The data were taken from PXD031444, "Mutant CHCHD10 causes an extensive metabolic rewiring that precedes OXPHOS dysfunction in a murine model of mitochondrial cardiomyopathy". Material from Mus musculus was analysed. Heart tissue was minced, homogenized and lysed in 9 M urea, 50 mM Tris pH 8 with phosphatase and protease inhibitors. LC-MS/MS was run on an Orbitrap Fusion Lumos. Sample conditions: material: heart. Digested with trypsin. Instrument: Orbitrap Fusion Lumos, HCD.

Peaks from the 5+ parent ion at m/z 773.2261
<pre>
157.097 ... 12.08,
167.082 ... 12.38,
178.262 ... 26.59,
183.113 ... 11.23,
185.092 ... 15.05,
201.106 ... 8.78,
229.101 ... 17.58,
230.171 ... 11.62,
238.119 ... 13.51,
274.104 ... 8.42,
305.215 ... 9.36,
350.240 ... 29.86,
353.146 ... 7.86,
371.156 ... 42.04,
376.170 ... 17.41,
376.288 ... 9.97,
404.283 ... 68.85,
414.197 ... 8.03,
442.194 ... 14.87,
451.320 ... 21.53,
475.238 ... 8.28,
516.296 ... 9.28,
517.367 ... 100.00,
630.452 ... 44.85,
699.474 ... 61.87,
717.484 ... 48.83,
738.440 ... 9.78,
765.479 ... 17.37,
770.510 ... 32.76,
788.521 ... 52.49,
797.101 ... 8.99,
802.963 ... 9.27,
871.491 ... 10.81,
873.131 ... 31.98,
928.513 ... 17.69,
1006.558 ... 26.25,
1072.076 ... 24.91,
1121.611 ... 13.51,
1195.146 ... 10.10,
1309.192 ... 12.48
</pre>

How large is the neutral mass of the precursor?
Neutral mass = 5 × (m/z − 1.00728) = 3861.094 Da.

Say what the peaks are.
157.10: internal GV; 167.08: internal PS-H2O; 185.09: internal PS; 274.10: internal SAD; 305.22: intact tag; 371.16: internal PSAD; 376.29: a1; 404.28: b1; 442.19: internal PSADA; 451.32: y1; 517.37: b2; 630.45: b3; 699.47: b4-H2O; 717.48: b4; 738.44: y7²⁺; 765.48: y4; 770.51: b5-H2O; 788.52: b5; 797.10: y15³⁺; 802.96: y8²⁺; 871.49: y9²⁺; 928.51: y10²⁺; 1006.56: y12²⁺; 1072.08: y13²⁺; 1121.61: y14²⁺; 1195.15: y15²⁺

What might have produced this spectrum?
[+304.2071]-VIISAPSADAPM[+15.9949]FVMGVNHEK[+304.2071]YDNSLK[+304.2071], probability 90%

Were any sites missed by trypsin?
1 altogether: after K21.

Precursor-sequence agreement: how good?
Using the theoretical m/z of 773.2198, one obtains an error of +8.1 ppm.